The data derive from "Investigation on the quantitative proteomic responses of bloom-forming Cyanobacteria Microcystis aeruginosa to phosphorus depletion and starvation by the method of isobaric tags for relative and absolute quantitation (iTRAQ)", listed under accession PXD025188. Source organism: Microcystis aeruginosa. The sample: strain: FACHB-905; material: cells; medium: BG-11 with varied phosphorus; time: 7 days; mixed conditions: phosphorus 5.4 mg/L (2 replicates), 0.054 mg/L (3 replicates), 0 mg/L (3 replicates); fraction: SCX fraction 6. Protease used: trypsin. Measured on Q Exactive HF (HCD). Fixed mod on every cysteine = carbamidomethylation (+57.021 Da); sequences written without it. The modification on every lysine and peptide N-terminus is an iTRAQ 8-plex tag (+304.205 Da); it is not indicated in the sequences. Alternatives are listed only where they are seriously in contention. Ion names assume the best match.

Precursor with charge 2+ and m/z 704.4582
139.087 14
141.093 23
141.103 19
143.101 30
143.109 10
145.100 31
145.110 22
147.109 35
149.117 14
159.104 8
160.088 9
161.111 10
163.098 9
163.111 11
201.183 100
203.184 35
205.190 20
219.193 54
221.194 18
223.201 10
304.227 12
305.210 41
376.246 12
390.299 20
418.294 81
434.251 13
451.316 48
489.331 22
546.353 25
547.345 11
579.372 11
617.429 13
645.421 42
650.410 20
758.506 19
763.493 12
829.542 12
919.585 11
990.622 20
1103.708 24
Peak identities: y1 +K = 451.316, y2 +Q = 579.372, y3 +A = 650.410, y4 +I = 763.493, y6 +GV = 919.585, y7 +A = 990.622, b1 +I = 418.294, b2 +A = 489.331, b3 +G = 546.353, b4 +V = 645.421, b5 +I = 758.506, b6 +A = 829.542, a1 = 390.299, a4 = 617.429, intact tag = 305.210
Leading candidate: IAGVIAQK (confident)
Formula: C50[13C]14H114N16[15N]2O16
Calculated monoisotopic mass: 1406.9071 Da
Error: -3.7 ppm
Bonds covered: 7 of 7
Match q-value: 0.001
Observed mass: 1406.902 Da
Order not shown by the fragments: none